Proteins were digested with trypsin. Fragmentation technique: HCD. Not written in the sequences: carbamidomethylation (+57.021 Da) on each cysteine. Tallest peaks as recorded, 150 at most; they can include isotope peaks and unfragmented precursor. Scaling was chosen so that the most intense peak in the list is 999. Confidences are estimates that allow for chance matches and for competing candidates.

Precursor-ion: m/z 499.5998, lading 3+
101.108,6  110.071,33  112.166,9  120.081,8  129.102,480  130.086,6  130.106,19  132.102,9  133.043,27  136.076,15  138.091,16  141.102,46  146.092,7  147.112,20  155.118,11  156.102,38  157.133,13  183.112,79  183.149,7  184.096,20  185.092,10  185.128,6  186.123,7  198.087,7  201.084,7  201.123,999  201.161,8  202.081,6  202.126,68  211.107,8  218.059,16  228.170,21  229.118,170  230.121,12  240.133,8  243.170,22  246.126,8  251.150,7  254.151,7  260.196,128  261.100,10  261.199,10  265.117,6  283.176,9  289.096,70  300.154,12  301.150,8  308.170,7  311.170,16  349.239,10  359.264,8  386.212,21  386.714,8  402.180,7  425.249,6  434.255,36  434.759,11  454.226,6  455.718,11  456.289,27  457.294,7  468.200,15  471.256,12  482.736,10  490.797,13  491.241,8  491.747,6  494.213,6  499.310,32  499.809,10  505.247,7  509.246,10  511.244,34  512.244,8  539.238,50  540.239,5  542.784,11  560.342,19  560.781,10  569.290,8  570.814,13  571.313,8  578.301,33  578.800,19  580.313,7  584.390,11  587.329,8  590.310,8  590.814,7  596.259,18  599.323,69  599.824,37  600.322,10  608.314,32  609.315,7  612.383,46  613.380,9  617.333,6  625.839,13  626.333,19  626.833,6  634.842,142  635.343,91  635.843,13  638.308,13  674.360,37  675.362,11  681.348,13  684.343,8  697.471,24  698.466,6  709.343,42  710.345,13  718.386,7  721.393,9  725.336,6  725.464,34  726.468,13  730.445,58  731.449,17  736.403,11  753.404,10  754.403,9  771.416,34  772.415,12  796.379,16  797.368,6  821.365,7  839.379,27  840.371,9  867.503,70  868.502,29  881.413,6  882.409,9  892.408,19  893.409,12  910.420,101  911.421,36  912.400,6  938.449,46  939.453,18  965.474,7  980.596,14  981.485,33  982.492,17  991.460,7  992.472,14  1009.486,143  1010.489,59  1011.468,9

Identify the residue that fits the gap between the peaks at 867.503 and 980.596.
The step is 113.093; leucine or isoleucine (L/I) has residue mass 113.084 and matches it.

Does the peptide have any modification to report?
No.

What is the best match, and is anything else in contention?
1. DLAGCIHGLSNVKL: 99%

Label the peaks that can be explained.
imm K 101.108, imm H 110.071, y1 132.102, imm C(cam) 133.043, internal LA-CO 157.133, internal LA 185.128, a2 201.123, internal SN 202.081, a2+i 202.126, b2-H2O 211.107, internal GC 218.059, internal VK 228.170, b2 229.118, b2+i 230.121, y2-NH3 243.170, internal IH 251.150, y2 260.196, y2+i 261.199, internal AGC 289.096, b3 300.154, internal SNV 301.150, internal IHG 308.170, y3 359.264, internal LAGC 402.180, y8-H2O(2+) 425.249, y8(2+) 434.255, y8(2+)+i 434.759, internal GCIH 468.200, y9(2+) 490.797, y5 560.342, y10(2+) 570.814, y10(2+)+i 571.313, y11(2+) 599.323, y11(2+)+i 599.824, y11(2+)+2i 600.322, y12-H2O(2+) 625.839, y12-NH3(2+) 626.333, y12-NH3(2+)+i 626.833, y12(2+) 634.842, y12(2+)+i 635.343, y12(2+)+2i 635.843, y7 730.445, y7+i 731.449, y8 867.503, y8+i 868.502, y9 980.596

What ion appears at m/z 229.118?
m/z 229.118 = b2; the first 2 residues (DL), charge 1+.

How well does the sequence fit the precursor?
Calc. m/z 499.6012, error -2.8 ppm.

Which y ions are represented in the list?
y1, y2, y3, y5, y7, y8, y9, y10, y11 and y12.